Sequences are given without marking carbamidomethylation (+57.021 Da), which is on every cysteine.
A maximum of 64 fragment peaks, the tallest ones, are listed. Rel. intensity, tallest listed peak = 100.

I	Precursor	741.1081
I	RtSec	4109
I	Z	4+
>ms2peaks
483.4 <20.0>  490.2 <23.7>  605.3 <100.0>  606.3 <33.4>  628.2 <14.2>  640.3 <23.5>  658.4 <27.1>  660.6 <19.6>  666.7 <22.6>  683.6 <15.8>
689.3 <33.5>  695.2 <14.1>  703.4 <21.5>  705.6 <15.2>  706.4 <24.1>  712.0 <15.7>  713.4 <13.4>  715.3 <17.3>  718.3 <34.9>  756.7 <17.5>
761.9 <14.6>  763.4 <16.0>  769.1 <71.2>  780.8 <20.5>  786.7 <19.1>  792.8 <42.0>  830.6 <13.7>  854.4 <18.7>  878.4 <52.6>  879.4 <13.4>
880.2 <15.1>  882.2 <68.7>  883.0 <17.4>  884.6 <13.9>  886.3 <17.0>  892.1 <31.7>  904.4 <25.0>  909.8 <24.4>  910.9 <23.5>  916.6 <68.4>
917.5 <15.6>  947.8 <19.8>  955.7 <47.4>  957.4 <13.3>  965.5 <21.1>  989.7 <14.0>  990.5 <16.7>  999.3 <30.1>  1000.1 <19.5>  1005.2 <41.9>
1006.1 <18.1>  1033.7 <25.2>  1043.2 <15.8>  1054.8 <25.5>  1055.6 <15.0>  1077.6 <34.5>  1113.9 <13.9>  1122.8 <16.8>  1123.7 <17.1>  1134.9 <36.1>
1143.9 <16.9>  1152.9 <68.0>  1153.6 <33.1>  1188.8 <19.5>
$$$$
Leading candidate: TLDGSLAPVVDFSHPPEFSSCLDNSAAK
Estimated probability: 0.99
Mods: only the fixed ones
Error: +5.8 ppm
Share of listed intensity explained: 48%
Bond coverage: 14 of 27
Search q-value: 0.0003
Assignments: 605.3 = y6; 769.1 = b15(2+); 882.2 = b17(2+); 916.6 = y26(3+); 1152.9 = y21(2+); 878.4 = y8; 955.7 = b18(2+); 1005.2 = y18(2+); 718.3 = y7; 606.3 = y6+i; 999.3 = b19(2+); 658.4 = b7; 490.2 = y5; 640.3 = b7-H2O; 965.5 = y9; 483.4 = y9(2+); 854.4 = b9; 761.9 = y14(2+); 830.6 = y15(2+); 713.4 = y13(2+); 879.4 = y8+i

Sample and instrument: The study's record names Mus musculus and Rattus norvegicus. Sample details: material: brain membrane fraction; treatment: affinity purification with anti-CAC1E; method: Orbitrap Elite, CID top10. Proteins were proteolysed with trypsin. Fragmentation = CID. Fragment tolerance: 0.5 m/z.